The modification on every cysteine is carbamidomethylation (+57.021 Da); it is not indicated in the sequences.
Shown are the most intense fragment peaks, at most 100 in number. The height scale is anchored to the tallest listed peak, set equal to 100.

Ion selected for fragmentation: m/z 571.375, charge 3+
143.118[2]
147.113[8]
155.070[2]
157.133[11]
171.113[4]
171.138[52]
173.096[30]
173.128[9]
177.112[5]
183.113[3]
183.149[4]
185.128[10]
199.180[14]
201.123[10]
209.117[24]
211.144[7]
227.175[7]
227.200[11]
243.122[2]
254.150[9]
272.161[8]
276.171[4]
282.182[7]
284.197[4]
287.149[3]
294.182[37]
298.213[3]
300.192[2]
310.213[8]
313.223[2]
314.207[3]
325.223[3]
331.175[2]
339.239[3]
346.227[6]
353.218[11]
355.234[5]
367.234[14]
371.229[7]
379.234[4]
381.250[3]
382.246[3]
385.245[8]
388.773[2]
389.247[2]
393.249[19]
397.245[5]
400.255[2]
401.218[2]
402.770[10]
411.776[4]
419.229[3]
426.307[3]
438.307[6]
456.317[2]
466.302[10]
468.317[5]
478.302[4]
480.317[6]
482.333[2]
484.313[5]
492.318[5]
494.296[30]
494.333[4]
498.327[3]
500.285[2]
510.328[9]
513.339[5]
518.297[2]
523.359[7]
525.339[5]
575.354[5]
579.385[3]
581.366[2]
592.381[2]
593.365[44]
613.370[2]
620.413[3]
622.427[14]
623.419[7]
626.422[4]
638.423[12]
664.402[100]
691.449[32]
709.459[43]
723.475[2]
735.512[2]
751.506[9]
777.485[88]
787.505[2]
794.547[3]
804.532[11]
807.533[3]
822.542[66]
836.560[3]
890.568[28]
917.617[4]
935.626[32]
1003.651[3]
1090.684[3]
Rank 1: ALKPLVSLLLAVTVFK
ID confidence: high, 99%
Calculated mass: 1711.1012 Da; Matched intensity: 73%; Protein match: BOS complex subunit TMEM147 (anon-35Fc, Q9V3I6); Residues: 166-181; Taxon: Drosophila melanogaster; Precursor neutral mass: 1711.103 Da
Interpreted peaks: 147.113 (y(1)), 294.182 (y(2)), 393.249 (y(3)), 494.296 (y(4)), 593.365 (y(5)), 664.402 (y(6)), 777.485 (y(7)), 389.247 (y(7)(2+)), 890.568 (y(8)), 1003.651 (y(9)), 1090.684 (y(10)), 185.128 (b(2)), 313.223 (b(3)), 523.359 (b(5)), 622.427 (b(6)), 709.459 (b(7)), 355.234 (b(7)(2+)), 822.542 (b(8)), 411.776 (b(8)(2+)), 935.626 (b(9)), 468.317 (b(9)(2+)), 276.171 (y(2)-18), 575.354 (y(5)-18), 691.449 (b(7)-18), 346.227 (b(7)-18(2+)), 804.532 (b(8)-18), 402.770 (b(8)-18(2+)), 917.617 (b(9)-18), 157.133 (a(2)), 794.547 (a(8)), 143.118 (int(AV-28)), 171.113 (int(AV)), 173.128 (int(SL-28)), 183.113 (int(SL-18)), 183.149 (int(PL-28)), 199.180 (int(LL-28)), 201.123 (int(SL)), 211.144 (int(PL)), 227.175 (int(LL)), 254.150 (int(AVT-18)), 272.161 (int(AVT)), 282.182 (int(LVS-18)), 284.197 (int(LAV)), 298.213 (int(LLA)), 300.192 (int(LVS)), 310.213 (int(PLV)), 314.207 (int(SLL)), 339.239 (int(LKP)), 371.229 (int(AVTV)), 385.245 (int(LAVT)), 397.245 (int(PLVS)), 438.307 (int(KPLV)), 510.328 (int(PLVSL))

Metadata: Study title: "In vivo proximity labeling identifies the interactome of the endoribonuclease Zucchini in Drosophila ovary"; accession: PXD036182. Source organism: Drosophila melanogaster. TurboID proximity labeling in Drosophila ovaries was used to map the proximal proteome of the piRNA biogenesis endoribonuclease Zucchini (Zuc). Biotinylated peptides from ovaries expressing Zuc-TurboID were compared with a control TurboID construct, here a nuclear export signal (NES) TurboID. Sample conditions: material: ovary; genotype: transgenic Zucchini-TurboID; treatment: bait: Zucchini-TurboID; extract: streptavidin-enriched biotinylated peptides. The enzyme used for digestion was trypsin. Run on Orbitrap Eclipse, fragmented with HCD.